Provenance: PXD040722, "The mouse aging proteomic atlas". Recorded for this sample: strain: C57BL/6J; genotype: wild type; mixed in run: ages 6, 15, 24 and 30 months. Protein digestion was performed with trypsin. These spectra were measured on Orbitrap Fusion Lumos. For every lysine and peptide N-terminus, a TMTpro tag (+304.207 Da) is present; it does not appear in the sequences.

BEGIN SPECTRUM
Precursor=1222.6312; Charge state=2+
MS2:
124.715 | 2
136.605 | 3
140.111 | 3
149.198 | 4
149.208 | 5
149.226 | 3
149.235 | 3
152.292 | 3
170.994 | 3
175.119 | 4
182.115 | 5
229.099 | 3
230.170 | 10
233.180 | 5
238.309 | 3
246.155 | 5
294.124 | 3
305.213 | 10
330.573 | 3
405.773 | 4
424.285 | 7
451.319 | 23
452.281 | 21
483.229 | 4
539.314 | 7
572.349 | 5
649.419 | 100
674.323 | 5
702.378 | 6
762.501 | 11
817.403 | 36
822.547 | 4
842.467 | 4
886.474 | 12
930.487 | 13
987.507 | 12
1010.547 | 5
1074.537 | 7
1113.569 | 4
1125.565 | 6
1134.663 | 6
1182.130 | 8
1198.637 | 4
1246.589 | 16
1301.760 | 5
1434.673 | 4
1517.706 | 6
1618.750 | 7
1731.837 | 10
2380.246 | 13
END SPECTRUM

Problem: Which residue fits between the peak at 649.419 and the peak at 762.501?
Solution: With a residue mass of 113.084, leucine or isoleucine (L/I) matches the gap of 113.082.

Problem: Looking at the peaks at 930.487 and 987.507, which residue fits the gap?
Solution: The residue matching the gap of 57.020 is glycine (G), residue mass 57.021.

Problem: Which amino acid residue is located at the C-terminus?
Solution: Lysine, symbol K.

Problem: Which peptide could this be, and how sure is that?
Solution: FSYDLGSGDTSTM[+15.9949]IPTK, 99%

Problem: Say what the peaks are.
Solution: y1 at 451.319, y3 at 649.419, y4 at 762.501, b1 at 452.281, b2 at 539.314, b3 at 702.378, b4 at 817.403, b5 at 930.487, b6 at 987.507, b7 at 1074.537, b9 at 1246.589, b11 at 1434.673, y8-CH4SO at 1134.663, b12-H2O at 1517.706, b13-CH4SO at 1618.750, b14-CH4SO at 1731.837, a1 at 424.285, intact tag at 305.213

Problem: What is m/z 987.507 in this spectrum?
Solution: The identity of the m/z 987.507 peak is b6: the first 6 residues (FSYDLG), charge 1+.

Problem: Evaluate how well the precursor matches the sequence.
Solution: The calculated value is m/z 1222.6292, and the resulting error is +1.7 ppm.